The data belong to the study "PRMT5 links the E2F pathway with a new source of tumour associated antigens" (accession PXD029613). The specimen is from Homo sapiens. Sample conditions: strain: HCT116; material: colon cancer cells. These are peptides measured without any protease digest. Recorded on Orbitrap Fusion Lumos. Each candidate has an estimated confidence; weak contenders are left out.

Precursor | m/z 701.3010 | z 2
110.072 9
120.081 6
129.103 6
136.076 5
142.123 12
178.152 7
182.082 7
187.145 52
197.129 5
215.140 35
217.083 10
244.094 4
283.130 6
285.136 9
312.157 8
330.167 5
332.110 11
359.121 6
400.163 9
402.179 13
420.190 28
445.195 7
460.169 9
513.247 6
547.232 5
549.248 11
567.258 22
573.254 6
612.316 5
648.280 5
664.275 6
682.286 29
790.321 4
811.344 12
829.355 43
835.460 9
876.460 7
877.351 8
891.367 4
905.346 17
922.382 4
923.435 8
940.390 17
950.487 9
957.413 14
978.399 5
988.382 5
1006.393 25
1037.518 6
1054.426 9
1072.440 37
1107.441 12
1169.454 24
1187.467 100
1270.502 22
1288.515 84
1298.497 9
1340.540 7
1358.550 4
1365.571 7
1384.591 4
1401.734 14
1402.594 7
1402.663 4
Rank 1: ITDDQFDFHTY
P(correct): 0.99
Alternatives: none close
Modifications: none
Molecular formula: C64H84N14O22
Calculated mass: 1400.5885 Da
Explained intensity: 76%
Observed mass: 1400.587 Da
Marked peaks: [(110.072, "imm(H)"), (120.081, "imm(F)"), (136.076, "imm(Y)"), (182.082, "y1+"), (187.145, "a2+"), (197.129, "b2-H2O+"), (215.140, "b2+"), (217.083, "internal TD"), (244.094, "internal DQ"), (283.130, "y2+"), (285.136, "internal FH"), (312.157, "b3-H2O+"), (330.167, "b3+"), (332.110, "internal TDD"), (359.121, "internal DDQ"), (400.163, "internal DFH"), (402.179, "y3-H2O+"), (420.190, "y3+"), (445.195, "b4+"), (460.169, "internal TDDQ"), (547.232, "internal FDFH"), (549.248, "y4-H2O+"), (567.258, "y4+"), (573.254, "b5+"), (664.275, "y5-H2O+"), (682.286, "y5+"), (811.344, "y6-H2O+"), (829.355, "y6+"), (940.390, "y7-NH3+"), (957.413, "y7+"), (1054.426, "y8-H2O+"), (1072.440, "y8+"), (1169.454, "y9-H2O+"), (1187.467, "y9+"), (1270.502, "y10-H2O+"), (1288.515, "y10+")]